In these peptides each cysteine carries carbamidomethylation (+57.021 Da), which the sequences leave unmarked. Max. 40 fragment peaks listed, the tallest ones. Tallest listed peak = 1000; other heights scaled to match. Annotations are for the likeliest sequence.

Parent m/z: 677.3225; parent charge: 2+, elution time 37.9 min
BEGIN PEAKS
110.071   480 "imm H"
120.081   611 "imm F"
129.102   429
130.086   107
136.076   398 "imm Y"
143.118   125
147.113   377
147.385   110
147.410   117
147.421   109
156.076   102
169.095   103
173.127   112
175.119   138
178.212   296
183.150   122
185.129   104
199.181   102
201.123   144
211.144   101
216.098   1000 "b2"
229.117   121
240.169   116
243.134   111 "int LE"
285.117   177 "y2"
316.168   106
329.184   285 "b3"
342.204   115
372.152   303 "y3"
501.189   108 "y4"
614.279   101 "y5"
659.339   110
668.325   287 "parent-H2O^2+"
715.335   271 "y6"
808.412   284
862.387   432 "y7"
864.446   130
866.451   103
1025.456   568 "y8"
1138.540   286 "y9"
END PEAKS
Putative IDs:
1. SQIYFTLESHE [very strong, 99%]
Monoisotopic mass: 1352.6248 Da | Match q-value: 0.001

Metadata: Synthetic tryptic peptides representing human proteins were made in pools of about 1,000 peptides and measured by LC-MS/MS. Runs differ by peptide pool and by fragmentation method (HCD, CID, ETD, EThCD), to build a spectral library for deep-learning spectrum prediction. Recorded for this sample: run type: standard; material: synthetic tryptic peptide pool. The measurements used Orbitrap Fusion ETD as the mass spectrometer and HCD for fragmentation. Source: synthetic peptides.